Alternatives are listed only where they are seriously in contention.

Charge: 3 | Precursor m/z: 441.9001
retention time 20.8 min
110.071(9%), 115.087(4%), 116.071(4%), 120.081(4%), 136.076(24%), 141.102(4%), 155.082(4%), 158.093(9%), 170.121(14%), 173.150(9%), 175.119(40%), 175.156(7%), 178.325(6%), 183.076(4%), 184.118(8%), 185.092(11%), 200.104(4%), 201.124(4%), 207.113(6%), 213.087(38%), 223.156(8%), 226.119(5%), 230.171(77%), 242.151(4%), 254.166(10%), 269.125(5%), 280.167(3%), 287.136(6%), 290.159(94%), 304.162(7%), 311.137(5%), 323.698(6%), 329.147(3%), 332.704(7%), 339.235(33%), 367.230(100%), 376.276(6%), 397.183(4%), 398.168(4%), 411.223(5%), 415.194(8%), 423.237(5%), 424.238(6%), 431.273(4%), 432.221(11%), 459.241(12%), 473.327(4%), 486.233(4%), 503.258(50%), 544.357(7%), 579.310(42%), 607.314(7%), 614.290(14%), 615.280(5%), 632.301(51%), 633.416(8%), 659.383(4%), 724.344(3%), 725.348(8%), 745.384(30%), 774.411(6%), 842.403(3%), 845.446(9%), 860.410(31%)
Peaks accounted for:
| m/z | ion |
|---|---|
| 110.071 | immonium H |
| 158.093 | y1-NH3 |
| 175.119 | y1 |
| 184.118 | b1++ |
| 185.092 | int. PD-CO |
| 200.104 | int. AQ |
| 213.087 | int. PD |
| 230.171 | whole tag |
| 287.136 | y2-NH3 |
| 290.159 | b3++ |
| 304.162 | y2 |
| 311.137 | int. EAQ-H2O |
| 329.147 | int. EAQ |
| 339.235 | a1 |
| 367.230 | b1 |
| 411.223 | b5++ |
| 415.194 | y3-NH3 |
| 432.221 | y3 |
| 486.233 | y4-NH3 |
| 503.258 | y4 |
| 579.310 | b3 |
| 614.290 | y5-H2O |
| 615.280 | y5-NH3 |
| 632.301 | y5 |
| 745.384 | y6 |
| 842.403 | y7-H2O |
| 860.410 | y7 |
Likeliest peptide: [+229.1629]-HPDIEAQER
Certainty: 0.99
Formula: C53[13C]4H91N16[15N]O19; Mass error: +0.2 ppm; Share of listed intensity explained: 74%; Bond coverage: 8 of 8; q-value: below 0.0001; Protein: Lanosterol synthase (LSS, P48449)

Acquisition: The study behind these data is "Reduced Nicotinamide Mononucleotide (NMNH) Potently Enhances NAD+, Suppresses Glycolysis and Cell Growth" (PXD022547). This sample is of Homo sapiens origin. Experimental condition: material: cultured cells. Proteins were proteolysed with trypsin. For these measurements the instrument was Orbitrap Fusion Lumos and fragmentation was done by HCD.